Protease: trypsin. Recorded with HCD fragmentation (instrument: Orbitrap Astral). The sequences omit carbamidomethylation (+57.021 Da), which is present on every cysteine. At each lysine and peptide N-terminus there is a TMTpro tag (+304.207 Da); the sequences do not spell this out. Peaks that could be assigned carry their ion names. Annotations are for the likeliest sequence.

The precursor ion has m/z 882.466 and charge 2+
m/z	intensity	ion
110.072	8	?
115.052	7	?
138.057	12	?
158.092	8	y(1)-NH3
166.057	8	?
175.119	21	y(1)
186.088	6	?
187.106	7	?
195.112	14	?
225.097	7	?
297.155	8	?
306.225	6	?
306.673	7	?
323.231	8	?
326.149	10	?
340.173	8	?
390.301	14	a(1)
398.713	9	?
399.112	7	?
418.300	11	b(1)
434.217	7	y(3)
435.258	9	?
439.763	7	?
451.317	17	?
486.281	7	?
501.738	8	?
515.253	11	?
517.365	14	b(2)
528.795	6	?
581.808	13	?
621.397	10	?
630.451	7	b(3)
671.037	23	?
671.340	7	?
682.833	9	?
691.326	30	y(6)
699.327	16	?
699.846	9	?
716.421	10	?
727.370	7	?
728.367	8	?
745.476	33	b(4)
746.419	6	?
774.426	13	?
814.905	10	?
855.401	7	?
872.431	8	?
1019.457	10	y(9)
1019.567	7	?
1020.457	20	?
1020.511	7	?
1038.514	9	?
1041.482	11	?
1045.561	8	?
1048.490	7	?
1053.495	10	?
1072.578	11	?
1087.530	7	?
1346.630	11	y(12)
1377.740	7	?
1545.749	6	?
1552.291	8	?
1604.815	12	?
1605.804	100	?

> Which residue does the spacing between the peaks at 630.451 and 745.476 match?
The gap comes to 115.025. The residue that fits is aspartate (D), residue mass 115.027.

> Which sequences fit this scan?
{"LVLDQAEAEGVCR": "99%"}

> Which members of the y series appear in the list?
y1, y3, y6, y9 and y12.